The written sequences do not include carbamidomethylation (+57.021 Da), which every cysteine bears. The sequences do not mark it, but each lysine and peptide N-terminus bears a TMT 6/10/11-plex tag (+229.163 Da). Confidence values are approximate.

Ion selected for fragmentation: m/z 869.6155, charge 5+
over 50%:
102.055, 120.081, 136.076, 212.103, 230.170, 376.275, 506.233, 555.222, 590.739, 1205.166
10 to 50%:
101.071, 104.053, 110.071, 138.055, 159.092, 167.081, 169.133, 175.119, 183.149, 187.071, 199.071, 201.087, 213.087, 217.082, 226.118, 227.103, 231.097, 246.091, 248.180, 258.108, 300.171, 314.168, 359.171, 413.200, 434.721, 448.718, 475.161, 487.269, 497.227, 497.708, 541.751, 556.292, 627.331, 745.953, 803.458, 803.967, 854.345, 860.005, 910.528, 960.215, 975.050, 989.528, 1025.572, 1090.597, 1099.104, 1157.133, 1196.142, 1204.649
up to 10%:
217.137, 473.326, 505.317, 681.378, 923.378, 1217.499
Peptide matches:
- GAES[Phospho]AES[Phospho]ADAAIMNNDPNFTETIDESKKEWLI (90%)
PTMs: phosphorylation on S4 and phosphorylation on S7
Elemental formula: C173[13C]12H292N41[15N]3O69P2S
Precursor mass error: +4.8 ppm
Share of listed intensity explained: 37%
Backbone bonds with an ion: 10 of 31
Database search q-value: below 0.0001
Organism: Mus musculus
Measured neutral mass: 4343.041 Da
Residues the ladder does not order: G1-E3, S4-E6, S7-D16, P17-N18, E25-I32
Ions assigned:
102.055	imm E
104.053	imm M
120.081	imm F
159.092	imm W
230.170	tag ion
258.108	internal ADA
359.171	internal IMN
475.161	internal MNND
487.269	b3
556.292	b4-H3PO4
627.331	b5-H3PO4
745.953	y8++
803.458	y9++
854.345	b6
860.005	y10++
910.528	y11++
975.050	y12++
1025.572	y13++
1090.597	y14-NH3++
1099.104	y14++
1196.142	y16-NH3++
1204.649	y16++

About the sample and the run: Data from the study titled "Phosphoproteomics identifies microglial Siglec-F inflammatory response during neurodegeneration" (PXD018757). The biological source of the sample is Mus musculus. Conditions of this sample: method: TMT labelled, phosphopeptide enrichment, LC-MS/MS. The proteins had been digested by trypsin. The fragmentation method was HCD.